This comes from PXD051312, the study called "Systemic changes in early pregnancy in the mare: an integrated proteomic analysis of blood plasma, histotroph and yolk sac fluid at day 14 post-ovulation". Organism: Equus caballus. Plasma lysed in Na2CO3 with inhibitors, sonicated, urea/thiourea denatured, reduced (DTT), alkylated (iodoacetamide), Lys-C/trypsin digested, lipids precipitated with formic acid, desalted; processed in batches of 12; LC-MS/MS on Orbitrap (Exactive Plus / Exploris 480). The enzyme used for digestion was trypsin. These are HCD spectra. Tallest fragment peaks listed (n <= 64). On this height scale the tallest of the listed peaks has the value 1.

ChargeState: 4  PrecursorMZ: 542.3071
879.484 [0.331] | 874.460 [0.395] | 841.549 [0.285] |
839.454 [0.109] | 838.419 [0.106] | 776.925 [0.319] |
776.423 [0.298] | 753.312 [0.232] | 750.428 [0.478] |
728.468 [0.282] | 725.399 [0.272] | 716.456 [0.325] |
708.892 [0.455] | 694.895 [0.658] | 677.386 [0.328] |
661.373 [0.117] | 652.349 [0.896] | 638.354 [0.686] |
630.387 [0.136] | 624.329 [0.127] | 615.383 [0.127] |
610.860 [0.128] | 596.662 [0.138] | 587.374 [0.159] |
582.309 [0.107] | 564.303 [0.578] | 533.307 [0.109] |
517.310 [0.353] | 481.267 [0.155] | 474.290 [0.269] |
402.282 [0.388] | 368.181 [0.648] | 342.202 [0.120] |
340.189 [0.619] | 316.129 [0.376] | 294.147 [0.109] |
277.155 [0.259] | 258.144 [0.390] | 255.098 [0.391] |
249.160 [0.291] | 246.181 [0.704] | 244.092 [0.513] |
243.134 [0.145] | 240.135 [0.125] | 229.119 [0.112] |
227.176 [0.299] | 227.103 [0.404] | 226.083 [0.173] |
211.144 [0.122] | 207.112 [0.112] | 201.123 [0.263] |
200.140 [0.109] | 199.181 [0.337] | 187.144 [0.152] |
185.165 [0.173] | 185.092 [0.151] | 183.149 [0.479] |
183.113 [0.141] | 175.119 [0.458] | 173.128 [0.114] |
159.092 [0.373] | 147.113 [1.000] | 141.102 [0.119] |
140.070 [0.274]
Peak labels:
- y1, 147.113
- a2, 207.112
- y2, 246.181
- internal-LID, 342.202
- y4, 474.290
- y5, 587.374
- b11(2+), 652.349
- b12(2+), 708.892
- b6, 750.428
Top candidate: YAVRFIPRENGIYLIDVK
Estimated probability: 90%
Modifications: none | Formula: C102H160N26O26 | Calculated monoisotopic mass: 2165.1997 Da | Mass error: -0.2 ppm | Bonds covered: 7 of 17 | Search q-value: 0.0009 | From protein: Filamin A (FLNA, F7BH02) | Residues: 2388-2405 | Neutral mass: 2165.199 Da | Order not shown by the fragments: Y1-I6, P7-G11, I15-D16